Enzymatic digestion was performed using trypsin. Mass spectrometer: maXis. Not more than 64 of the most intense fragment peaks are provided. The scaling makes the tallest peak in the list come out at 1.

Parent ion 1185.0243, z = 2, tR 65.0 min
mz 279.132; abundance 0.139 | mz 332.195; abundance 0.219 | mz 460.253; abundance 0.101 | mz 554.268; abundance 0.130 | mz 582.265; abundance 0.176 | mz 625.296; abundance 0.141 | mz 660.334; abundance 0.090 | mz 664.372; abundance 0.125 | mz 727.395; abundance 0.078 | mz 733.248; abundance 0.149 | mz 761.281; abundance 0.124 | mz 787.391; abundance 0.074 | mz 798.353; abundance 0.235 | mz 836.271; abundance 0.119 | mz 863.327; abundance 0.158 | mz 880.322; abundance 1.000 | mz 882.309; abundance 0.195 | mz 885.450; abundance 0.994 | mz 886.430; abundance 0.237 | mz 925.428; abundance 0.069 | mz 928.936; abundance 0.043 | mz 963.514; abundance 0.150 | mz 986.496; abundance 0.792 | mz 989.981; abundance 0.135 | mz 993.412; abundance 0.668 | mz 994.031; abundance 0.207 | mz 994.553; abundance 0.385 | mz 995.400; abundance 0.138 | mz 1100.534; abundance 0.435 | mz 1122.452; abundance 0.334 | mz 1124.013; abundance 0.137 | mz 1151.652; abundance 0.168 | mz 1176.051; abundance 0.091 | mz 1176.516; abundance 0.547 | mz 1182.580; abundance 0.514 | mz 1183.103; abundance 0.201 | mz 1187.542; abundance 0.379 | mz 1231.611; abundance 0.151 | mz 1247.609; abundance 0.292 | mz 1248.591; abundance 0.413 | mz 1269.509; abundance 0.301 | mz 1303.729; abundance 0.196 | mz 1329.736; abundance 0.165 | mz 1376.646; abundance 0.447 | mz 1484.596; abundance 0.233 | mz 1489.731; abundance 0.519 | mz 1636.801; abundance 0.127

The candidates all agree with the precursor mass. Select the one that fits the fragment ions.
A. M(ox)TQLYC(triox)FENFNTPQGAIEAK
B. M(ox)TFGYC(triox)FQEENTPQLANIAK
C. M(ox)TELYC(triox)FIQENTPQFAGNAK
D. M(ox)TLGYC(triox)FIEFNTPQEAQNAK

(D)

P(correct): 0.90
Interpreted peaks: {"y3": 332.195, "y4": 460.253, "a5": 554.268, "b5": 582.265, "y6": 660.334, "b6": 733.248, "b7": 880.322, "y8": 885.450, "y9": 986.496, "b8": 993.412, "y10": 1100.534, "b9": 1122.452, "p-NH3^2": 1176.516, "y11": 1247.609, "b10": 1269.509, "y12": 1376.646, "b12": 1484.596, "y13": 1489.731, "y14": 1636.801}